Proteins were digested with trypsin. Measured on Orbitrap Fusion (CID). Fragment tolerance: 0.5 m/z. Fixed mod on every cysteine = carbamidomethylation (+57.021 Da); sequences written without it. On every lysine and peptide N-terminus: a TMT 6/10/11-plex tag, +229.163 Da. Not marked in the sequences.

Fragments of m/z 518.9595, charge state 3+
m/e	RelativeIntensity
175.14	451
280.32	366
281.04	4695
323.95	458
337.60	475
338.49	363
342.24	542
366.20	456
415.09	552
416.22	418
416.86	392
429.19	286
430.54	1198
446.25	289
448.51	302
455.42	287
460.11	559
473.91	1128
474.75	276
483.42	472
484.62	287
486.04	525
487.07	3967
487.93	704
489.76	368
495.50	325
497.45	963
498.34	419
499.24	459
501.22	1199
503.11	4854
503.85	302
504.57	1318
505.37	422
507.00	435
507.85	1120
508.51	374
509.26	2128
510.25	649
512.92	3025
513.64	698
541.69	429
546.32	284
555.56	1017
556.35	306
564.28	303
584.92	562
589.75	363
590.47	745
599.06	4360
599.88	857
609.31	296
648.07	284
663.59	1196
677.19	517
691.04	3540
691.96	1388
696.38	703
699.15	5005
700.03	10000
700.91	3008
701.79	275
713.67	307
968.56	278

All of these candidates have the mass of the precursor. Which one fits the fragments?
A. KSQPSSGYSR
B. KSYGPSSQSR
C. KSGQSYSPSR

Option C.

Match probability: 0.99
Fragment annotation: 599.06 b7^2+, 691.04 b9^2+, 512.92 precursor-H2O^3+, 430.54 b4^2+, 473.91 b5^2+, 555.56 b6^2+, 696.38 y6, 175.14 y1, 609.31 y5, 446.25 y4, 968.56 y9